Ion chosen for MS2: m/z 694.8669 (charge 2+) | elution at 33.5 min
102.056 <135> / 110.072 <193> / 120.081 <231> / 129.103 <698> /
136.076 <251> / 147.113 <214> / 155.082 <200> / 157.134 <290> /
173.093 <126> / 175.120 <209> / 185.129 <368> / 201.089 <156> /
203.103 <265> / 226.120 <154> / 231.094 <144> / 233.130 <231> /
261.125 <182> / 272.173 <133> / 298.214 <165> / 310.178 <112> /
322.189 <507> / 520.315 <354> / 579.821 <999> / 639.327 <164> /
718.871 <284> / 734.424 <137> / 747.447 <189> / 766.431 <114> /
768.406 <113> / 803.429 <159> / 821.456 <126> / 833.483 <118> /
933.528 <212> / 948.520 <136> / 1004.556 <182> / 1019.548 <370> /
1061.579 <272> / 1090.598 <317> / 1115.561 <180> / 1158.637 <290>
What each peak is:
147.113  y(1)
310.178  y(2)
520.315  y(4)
747.447  y(6)
933.528  y(7)
1004.556  y(8)
1061.579  y(9)
1158.637  y(10)
579.821  y(10)++
231.094  b(2)
129.103  y(1)-H2O
203.103  a(2)
226.120  internal PGA
639.327  internal PGAWNL
102.056  immonium E
136.076  immonium Y
Putative peptide: TEPGAWNLPLYK
Reliability: high
Mods: none | Monoisotopic mass: 1387.7136 Da | Error: +4.1 ppm | Backbone bonds with an ion: 8 of 11
Likely also present: ALLAADVNFQVVK [z=2] - b(2) 185.129, b(3) 298.214, y(6) 734.424, y(8) 948.520, y(10) 1090.598

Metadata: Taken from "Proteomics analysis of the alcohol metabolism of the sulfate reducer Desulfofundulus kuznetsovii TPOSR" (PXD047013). The sample material stems from Desulfofundulus sp. TPOSR. The sample: strain: TPOSR (DSM 110707); genome: GCF_011393055.1; material: cells; treatment: lactate (20 mM) as electron donor; time: mid-exponential phase. The digest was prepared with trypsin. The spectra come from Orbitrap Exploris 480, and fragmentation was by HCD.